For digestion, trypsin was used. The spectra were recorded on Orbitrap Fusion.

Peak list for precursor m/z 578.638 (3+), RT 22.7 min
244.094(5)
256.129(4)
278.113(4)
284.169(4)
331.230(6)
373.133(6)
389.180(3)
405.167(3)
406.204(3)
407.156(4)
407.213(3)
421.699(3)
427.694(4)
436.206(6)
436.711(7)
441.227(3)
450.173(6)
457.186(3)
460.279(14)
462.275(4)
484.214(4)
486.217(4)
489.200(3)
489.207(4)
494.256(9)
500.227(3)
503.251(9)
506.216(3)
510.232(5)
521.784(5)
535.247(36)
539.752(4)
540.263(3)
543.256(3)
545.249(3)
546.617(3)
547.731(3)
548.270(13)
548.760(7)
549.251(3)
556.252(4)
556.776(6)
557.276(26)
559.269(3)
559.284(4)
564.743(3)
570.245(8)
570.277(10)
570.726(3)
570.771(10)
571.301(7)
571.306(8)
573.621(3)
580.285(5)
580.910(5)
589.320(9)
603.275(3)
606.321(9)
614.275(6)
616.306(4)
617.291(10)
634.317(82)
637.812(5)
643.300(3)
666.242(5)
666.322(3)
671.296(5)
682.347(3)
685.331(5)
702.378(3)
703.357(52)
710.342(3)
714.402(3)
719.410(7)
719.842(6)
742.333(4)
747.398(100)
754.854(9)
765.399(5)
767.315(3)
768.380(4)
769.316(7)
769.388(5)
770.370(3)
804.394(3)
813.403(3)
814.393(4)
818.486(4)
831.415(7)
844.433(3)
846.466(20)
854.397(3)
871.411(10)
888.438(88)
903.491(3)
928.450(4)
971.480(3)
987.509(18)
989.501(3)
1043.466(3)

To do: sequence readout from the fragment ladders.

The neutral mass is 1732.892 Da for the 3+ precursor at m/z 578.638.

y series | from C-terminus | start H2O + H+ (19.018):
y? 331.230: +312.212 = maybe R + R
y? 460.279: +129.049 = E
y? 589.320: +129.041 = E
y? 703.357: +114.037 = N
y? 831.415: +128.058 = Q
y? 888.438: +57.023 = G
y? 987.509: +99.071 = V
Final y -> MH+: 746.39 = an unread stretch

In the b series, reading runs from the N-terminus and begins at a proton (1.007):
b? 406.204: +405.197 = an unread stretch
b? 535.247: +129.043 = E
b? 634.317: +99.070 = V
b? 747.398: +113.081 = L/I
b? 846.466: +99.068 = V
b? 903.491: +57.025 = G

What the steps support is [405.197]EVLVGQNEE[312.212]; they leave the rest open. L stands for leucine or isoleucine, which have the same mass.

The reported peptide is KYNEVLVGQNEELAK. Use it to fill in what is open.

405.197: KYN, 405.201 by calculation
312.212: LAK, 312.216 by calculation
Whole peptide: calculated 1732.900 Da, measured 1732.892.

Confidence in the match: near certain
Interpreted peaks: 331.230 -> y3 +LAK, 460.279 -> y4 +E, 589.320 -> y5 +E, 703.357 -> y6 +N, 831.415 -> y7 +Q, 888.438 -> y8 +G, 987.509 -> y9 +V, 494.256 -> y9^2, 406.204 -> b3 +KYN, 535.247 -> b4 +E, 634.317 -> b5 +V, 747.398 -> b6 +L, 846.466 -> b7 +V, 903.491 -> b8 +G, 637.812 -> b11^2 +QNE, 571.306 -> y5-H2O, 813.403 -> y7-H2O, 814.393 -> y7-NH3, 407.213 -> y7-H2O^2, 871.411 -> y8-NH3, 436.206 -> y8-NH3^2, 389.180 -> b3-NH3, 616.306 -> b5-H2O, 617.291 -> b5-NH3, 606.321 -> a5, 278.113 -> YN internal, 373.133 -> NEE internal, 407.156 -> YNE internal, 486.217 -> NEEL internal